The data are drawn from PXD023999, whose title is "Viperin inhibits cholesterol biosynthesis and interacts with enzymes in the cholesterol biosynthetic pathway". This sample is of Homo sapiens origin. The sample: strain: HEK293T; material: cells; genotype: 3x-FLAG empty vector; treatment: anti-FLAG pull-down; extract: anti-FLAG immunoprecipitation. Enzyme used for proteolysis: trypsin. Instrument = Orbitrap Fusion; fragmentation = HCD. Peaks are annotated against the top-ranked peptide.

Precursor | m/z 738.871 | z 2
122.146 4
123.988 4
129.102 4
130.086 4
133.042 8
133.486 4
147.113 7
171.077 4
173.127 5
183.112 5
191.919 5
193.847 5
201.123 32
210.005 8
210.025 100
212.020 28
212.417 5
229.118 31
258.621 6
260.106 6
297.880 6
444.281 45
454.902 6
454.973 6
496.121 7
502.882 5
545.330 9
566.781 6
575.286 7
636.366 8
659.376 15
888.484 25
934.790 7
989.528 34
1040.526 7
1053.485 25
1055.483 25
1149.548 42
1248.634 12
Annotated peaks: 147.11: y1+ +K | 444.28: y4+ +PTV | 545.33: y5+ +T | 659.38: y6+ +N | 888.48: y8+ +TQ | 989.53: y9+ +T | 1149.55: y10+ +C[Carbamidomethyl] | 575.29: y10++ | 1248.63: y11+ +V | 229.12: b2+ +EV | 129.10: y1-H2O+ | 130.09: y1-NH3+ | 201.12: a2+ | 260.11: int(VC[Carbamidomethyl]) | 133.04: immonium C(cam)
Possible identities:
  EVVC[Carbamidomethyl]TTQNTPTVK | 99%
Mods: carbamidomethylation on C4
Molecular formula: C61H105N17O23S
Source protein: RecQ-like DNA helicase BLM (BLM, P54132)
Protein positions: 117-129